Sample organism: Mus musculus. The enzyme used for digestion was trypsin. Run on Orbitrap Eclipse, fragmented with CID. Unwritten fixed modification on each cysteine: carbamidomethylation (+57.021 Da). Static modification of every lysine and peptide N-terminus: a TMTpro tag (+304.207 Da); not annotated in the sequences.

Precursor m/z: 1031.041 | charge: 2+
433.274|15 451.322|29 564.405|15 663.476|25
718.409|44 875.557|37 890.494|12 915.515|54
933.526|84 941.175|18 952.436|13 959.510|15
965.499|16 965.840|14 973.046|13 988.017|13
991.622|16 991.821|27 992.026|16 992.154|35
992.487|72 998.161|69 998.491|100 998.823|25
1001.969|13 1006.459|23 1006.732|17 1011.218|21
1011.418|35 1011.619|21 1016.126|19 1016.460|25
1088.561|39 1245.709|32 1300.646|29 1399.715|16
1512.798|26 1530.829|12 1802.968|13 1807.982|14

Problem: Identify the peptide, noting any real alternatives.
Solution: QLGDTAS(+79.97)EPDVLK
Confidence: high

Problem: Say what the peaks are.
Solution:
718.41 b4
1088.56 b8-H3PO4
875.56 y5
1245.71 y9-H3PO4
451.32 y1
1300.65 b10-H3PO4
1512.80 b12-H3PO4
663.48 y3
1399.72 b11-H3PO4
959.51 b7-H3PO4
433.27 b1
564.41 y2
890.49 b6
1530.83 y12-H3PO4

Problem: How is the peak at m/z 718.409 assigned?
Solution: At m/z 718.409 the ion is b4, which denotes the first 4 residues (QLGD), charge 1+.

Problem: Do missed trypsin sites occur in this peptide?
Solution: No missed cleavages.

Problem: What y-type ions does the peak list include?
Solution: y1, y2, y3 and y5.